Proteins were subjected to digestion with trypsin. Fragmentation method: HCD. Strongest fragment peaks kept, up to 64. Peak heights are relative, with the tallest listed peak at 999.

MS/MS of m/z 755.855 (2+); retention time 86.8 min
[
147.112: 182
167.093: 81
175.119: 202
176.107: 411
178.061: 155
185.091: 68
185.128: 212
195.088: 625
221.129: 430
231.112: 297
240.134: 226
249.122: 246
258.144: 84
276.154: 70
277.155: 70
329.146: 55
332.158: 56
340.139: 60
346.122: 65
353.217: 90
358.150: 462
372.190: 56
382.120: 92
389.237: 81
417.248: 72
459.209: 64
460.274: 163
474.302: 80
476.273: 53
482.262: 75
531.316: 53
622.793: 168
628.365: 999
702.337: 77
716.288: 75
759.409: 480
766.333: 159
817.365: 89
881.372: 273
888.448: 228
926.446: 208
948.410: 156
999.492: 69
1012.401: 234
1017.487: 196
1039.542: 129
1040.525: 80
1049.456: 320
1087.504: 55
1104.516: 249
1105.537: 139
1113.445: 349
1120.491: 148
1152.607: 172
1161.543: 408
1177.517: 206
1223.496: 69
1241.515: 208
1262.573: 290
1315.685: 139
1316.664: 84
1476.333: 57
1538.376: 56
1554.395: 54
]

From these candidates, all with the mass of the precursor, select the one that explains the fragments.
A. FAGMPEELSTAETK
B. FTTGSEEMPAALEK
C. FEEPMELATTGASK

Option B. Count of matched b and y ions: 1 for A, 12 for B and 2 for C.

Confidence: 99%
What each peak is: 147.112 [y(1)] | 185.128 [int. AL] | 221.129 [a(2)] | 231.112 [b(2)-H2O] | 240.134 [int. PAA] | 249.122 [b(2)] | 258.144 [y(2)-H2O] | 276.154 [y(2)] | 332.158 [b(3)-H2O] | 346.122 [int. SEE] | 353.217 [int. PAAL] | 389.237 [y(3)] | 460.274 [y(4)] | 482.262 [int. PAALE] | 531.316 [y(5)] | 622.793 [y(12)-H2O++] | 628.365 [y(6)] | 759.409 [y(7)] | 888.448 [y(8)] | 1017.487 [y(9)] | 1087.504 [y(10)-NH3] | 1104.516 [y(10)] | 1161.543 [y(11)]
Likely co-fragmented peptide: DGVGATMDSM[Oxidation]DLER [z=2] - 175.119 [y(1)] | 329.146 [b(4)] | 766.333 [y(6)] | 1012.401 [y(8)] | 1113.445 [y(9)] | 1241.515 [y(11)]